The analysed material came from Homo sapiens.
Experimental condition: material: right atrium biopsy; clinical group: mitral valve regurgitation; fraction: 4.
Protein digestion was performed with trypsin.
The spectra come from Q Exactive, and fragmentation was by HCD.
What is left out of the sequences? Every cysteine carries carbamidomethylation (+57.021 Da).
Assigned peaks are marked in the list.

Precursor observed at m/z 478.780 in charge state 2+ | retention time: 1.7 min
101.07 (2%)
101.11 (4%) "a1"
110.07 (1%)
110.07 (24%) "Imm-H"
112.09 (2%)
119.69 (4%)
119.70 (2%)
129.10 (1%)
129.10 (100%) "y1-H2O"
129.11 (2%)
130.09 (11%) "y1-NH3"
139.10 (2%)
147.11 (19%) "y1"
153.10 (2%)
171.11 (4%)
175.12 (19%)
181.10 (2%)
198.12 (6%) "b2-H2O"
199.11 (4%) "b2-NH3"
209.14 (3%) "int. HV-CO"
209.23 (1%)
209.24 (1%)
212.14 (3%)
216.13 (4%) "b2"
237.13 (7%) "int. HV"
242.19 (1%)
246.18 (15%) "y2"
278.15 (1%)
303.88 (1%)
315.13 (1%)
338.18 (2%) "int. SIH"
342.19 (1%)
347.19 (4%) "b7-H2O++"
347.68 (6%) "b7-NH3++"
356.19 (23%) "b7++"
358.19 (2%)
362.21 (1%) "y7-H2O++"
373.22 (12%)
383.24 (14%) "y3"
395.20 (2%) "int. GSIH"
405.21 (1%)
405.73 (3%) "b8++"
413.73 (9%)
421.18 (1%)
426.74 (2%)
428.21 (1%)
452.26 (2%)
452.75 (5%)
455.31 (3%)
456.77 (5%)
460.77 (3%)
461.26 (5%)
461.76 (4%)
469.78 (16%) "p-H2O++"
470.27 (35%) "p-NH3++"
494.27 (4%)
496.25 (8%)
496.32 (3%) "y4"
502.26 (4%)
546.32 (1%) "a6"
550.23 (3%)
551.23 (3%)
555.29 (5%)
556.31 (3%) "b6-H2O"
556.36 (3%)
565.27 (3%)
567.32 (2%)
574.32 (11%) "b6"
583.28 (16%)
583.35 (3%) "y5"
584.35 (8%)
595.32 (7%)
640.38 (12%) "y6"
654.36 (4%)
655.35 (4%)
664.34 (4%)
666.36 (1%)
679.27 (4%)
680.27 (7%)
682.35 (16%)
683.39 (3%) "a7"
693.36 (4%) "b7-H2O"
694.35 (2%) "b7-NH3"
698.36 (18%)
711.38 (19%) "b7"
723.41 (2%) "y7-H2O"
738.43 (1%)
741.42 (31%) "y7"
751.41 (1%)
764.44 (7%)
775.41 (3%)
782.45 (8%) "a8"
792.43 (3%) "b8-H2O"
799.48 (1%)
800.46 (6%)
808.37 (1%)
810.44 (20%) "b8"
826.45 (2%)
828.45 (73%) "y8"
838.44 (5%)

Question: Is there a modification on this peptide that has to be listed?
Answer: No modification to report.

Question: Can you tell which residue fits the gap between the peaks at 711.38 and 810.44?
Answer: The separation is 99.06, consistent with valine (V) at residue mass 99.07.

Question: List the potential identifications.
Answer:
1) KSTGSIHVK (0.99)